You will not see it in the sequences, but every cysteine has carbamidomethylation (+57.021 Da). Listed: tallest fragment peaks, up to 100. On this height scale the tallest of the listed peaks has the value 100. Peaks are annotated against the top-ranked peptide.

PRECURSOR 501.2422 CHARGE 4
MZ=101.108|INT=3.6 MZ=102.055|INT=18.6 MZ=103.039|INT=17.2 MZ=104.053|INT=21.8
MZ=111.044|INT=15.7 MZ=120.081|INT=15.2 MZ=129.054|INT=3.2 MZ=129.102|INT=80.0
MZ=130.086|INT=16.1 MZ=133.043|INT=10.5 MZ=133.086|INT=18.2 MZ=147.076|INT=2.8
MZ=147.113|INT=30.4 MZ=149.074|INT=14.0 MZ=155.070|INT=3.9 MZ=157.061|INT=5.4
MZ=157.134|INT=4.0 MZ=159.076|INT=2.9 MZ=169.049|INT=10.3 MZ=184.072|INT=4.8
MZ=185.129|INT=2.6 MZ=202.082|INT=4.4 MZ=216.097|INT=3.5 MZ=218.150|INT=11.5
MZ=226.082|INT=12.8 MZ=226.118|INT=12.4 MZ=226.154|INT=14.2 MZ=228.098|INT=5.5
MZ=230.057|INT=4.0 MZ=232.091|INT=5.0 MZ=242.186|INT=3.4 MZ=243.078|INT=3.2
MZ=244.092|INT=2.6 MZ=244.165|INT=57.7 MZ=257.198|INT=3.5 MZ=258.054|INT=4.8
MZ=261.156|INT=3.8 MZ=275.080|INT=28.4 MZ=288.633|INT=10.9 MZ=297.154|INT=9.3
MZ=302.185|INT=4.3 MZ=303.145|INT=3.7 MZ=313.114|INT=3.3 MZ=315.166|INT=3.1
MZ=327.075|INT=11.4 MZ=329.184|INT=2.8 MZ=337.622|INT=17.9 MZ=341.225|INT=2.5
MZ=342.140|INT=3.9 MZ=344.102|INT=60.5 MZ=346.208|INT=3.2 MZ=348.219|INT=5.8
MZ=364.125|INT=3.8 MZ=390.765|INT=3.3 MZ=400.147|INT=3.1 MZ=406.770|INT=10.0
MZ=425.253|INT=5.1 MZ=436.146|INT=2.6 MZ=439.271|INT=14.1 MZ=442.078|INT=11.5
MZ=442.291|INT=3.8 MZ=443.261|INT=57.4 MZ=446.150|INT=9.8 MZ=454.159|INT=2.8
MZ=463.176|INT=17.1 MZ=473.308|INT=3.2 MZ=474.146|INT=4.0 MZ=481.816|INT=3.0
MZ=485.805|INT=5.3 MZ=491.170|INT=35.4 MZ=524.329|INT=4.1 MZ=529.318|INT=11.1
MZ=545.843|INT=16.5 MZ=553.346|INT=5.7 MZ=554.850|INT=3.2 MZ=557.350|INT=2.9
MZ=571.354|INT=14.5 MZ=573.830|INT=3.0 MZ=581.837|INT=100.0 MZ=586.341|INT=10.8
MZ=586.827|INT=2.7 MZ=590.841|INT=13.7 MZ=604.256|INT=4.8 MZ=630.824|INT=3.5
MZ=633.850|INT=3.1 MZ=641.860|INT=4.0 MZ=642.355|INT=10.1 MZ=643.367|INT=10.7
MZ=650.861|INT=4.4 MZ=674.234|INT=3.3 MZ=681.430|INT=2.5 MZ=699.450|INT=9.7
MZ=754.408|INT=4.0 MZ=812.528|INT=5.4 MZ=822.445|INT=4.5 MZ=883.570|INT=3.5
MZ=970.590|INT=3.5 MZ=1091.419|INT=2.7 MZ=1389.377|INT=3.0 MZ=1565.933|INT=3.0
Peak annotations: 147.113 is y1+, 218.150 is y2+, 346.208 is y3+, 443.261 is y4+, 571.354 is y5+, 699.450 is y6+, 812.528 is y7+, 406.770 is y7++, 883.570 is y8+, 442.291 is y8++, 485.805 is y9++, 529.318 is y10++, 586.341 is y11++, 650.861 is y12++, 275.080 is b2+, 442.078 is b3+, 129.102 is y1-H2O+, 130.086 is y1-NH3+, 329.184 is y3-NH3+, 641.860 is y12-H2O++, 642.355 is y12-NH3++, 258.054 is b2-NH3+, 344.102 is b3-H3PO4+, 491.170 is b4-H3PO4+, 604.256 is b5-H3PO4+, 133.043 is a1+, 297.154 is internal-PQA, 101.108 is immonium K, 102.055 is immonium E, 120.081 is immonium F
Best candidate: CNS[Phospho]FIENSSALKKPQAK
Reliability: 0.99
Modified residues: phosphorylation on S3; Formula: C82H137N24O30PS; Calculated mass: 2000.9391 Da; Precursor mass error: +0.3 ppm; Intensity explained: 45%; Residues whose order the peaks leave open: C1-N2, F4-I5

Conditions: Sample species: Homo sapiens. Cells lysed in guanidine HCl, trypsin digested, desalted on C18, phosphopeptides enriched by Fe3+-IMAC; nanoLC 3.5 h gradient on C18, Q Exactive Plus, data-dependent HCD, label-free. Conditions of this sample: health: multiple myeloma; strain: AMO-1; extract: phosphopeptide enrichment (Fe3+-IMAC). Cleavage enzyme: trypsin. Precursors were fragmented using HCD; instrument: Q Exactive Plus.